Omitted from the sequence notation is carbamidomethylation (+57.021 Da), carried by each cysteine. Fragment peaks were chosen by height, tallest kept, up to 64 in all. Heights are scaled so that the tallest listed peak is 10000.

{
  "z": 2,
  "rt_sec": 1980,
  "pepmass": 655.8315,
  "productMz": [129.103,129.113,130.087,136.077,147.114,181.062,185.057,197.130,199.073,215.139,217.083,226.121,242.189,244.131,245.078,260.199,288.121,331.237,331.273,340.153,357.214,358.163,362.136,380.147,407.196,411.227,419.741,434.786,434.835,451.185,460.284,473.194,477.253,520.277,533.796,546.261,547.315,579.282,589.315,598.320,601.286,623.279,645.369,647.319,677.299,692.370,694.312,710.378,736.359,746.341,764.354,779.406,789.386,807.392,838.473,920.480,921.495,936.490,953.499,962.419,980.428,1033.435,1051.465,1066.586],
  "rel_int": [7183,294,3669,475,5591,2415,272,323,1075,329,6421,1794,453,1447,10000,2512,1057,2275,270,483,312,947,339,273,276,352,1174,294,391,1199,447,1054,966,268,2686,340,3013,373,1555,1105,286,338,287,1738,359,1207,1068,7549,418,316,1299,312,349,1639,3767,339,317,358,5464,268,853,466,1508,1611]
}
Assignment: DELDKYSEALK - confident, 99%
PTMs: none | Theoretical neutral mass: 1309.6402 Da | Mass error: +6.3 ppm | Bonds covered: 10 of 10 | Measured neutral mass: 1309.648 Da
Ions assigned:
  129.103 y(1)-H2O+
  130.087 y(1)-NH3+
  136.077 immonium Y
  147.114 y(1)+
  217.083 a(2)+
  242.189 y(2)-H2O+
  244.131 internal-DK
  245.078 b(2)+
  260.199 y(2)+
  288.121 internal-SEA
  331.237 y(3)+
  340.153 b(3)-H2O+
  357.214 internal-LDK
  358.163 b(3)+
  362.136 internal-YSE-H2O
  380.147 internal-YSE
  407.196 internal-DKY
  411.227 y(7)-NH3++
  419.741 y(7)++
  451.185 internal-YSEA
  460.284 y(4)+
  473.194 b(4)+
  477.253 y(8)++
  520.277 internal-LDKY
  533.796 y(9)++
  547.315 y(5)+
  589.315 y(10)-H2O++
  598.320 y(10)++
  601.286 b(5)+
  647.319 p-NH3++
  692.370 y(6)-H2O+
  710.378 y(6)+
  736.359 a(6)+
  746.341 b(6)-H2O+
  764.354 b(6)+
  838.473 y(7)+
  953.499 y(8)+
  962.419 b(8)-H2O+
  980.428 b(8)+
  1051.465 b(9)+
  1066.586 y(9)+

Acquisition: Organism(s): Homo sapiens. Fragmentation: HCD.